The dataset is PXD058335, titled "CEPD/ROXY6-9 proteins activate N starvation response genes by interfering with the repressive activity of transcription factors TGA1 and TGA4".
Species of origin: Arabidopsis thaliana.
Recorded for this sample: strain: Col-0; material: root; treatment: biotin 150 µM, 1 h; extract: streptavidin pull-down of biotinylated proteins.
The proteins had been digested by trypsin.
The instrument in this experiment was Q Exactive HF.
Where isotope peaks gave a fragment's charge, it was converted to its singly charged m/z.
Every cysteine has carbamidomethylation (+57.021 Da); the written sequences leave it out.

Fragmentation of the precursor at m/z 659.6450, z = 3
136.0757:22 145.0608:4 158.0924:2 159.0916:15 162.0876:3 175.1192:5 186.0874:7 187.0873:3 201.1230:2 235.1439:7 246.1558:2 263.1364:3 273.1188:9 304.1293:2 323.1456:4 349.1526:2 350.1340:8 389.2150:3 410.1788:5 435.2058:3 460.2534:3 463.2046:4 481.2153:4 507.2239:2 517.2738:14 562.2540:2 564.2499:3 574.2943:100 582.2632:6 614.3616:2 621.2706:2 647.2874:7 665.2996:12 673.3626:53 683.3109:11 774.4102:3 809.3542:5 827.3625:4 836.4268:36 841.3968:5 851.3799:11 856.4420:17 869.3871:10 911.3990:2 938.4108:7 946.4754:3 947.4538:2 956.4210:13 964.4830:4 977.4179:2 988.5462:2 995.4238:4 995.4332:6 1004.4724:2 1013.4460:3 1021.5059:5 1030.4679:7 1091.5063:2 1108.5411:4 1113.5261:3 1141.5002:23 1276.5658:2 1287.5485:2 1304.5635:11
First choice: NAHSATTWSGQYVGGAE[Methyl]AR
Confidence: fairly high, 90%
Cleavages seen: 17 of 18
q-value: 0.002
Protein match: Streptavidin (P22629)
Species: Streptomyces avidinii
Measured neutral mass: 1975.913 Da
Residues whose order the peaks leave open: N1-A2
Peak labels: 175.1192 (y1); 246.1558 (y2); 389.2150 (y3); 460.2534 (y4); 517.2738 (y5); 574.2943 (y6); 673.3626 (y7); 836.4268 (y8); 964.4830 (y9); 1021.5059 (y10); 1108.5411 (y11); 186.0874 (b2); 323.1456 (b3); 410.1788 (b4); 481.2153 (b5); 582.2632 (b6); 683.3109 (b7); 869.3871 (b8); 956.4210 (b9); 1013.4460 (b10); 507.2239 (b10²⁺); 1141.5002 (b11); 1304.5635 (b12); 946.4754 (y9-H2O); 947.4538 (y9-NH3); 1004.4724 (y10-NH3); 1091.5063 (y11-NH3); 463.2046 (b5-H2O); 564.2499 (b6-H2O); 665.2996 (b7-H2O); 851.3799 (b8-H2O); 938.4108 (b9-H2O); 995.4332 (b10-H2O); 562.2540 (b11-H2O²⁺); 1287.5485 (b12-NH3); 158.0924 (a2); 841.3968 (a8); 1276.5658 (a12); 145.0608 (SG internal); 273.1188 (SGQ internal); 349.1526 (GQY internal); 136.0757 (Y immonium); 159.0916 (W immonium)